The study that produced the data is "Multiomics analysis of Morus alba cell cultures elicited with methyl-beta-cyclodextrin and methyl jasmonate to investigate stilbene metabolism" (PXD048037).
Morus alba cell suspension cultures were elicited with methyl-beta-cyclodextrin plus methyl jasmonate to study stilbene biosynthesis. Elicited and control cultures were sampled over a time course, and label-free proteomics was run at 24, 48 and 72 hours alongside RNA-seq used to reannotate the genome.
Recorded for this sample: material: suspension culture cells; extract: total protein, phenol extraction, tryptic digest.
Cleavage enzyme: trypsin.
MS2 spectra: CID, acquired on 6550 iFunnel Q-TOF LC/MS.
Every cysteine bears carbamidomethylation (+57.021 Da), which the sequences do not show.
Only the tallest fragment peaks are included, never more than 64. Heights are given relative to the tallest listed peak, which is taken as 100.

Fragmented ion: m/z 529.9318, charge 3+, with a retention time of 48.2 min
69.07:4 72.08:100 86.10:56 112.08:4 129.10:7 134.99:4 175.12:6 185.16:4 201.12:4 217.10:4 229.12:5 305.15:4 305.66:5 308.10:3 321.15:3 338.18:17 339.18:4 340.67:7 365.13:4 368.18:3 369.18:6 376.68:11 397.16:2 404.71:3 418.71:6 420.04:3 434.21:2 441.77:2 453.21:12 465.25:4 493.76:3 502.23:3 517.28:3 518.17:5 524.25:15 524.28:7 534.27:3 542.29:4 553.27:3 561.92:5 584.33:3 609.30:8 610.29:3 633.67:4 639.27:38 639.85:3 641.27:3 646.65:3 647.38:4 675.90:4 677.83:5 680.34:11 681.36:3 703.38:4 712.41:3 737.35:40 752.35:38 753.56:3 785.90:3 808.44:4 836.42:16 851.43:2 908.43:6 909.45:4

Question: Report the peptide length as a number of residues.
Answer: The peptide has 15 residues.

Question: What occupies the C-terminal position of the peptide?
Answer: Arginine, i.e. R.

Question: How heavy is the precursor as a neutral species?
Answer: Neutral mass = 3 × (m/z − 1.00728) = 1586.774 Da.

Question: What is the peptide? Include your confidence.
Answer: HSIDVGAGVIDADYR
Confidence: very strong, 99%
Other contenders: n/a

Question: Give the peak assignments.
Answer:
y1	175.12
y4	524.25
y5	639.27
y6	752.35
y6^2	376.68
y7	851.43
y8	908.43
b3	338.18
b4	453.21
b6	609.30
b6^2	305.15
b7	680.34
b7^2	340.67
b8	737.35
b8^2	369.18
b9	836.42
b9^2	418.71
y2-NH3	321.15
b5-H2O	534.27
V immonium	72.08
L/I immonium	86.10

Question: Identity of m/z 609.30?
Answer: m/z 609.30 represents b6, namely the first 6 residues (HSIDVG), charge 1+.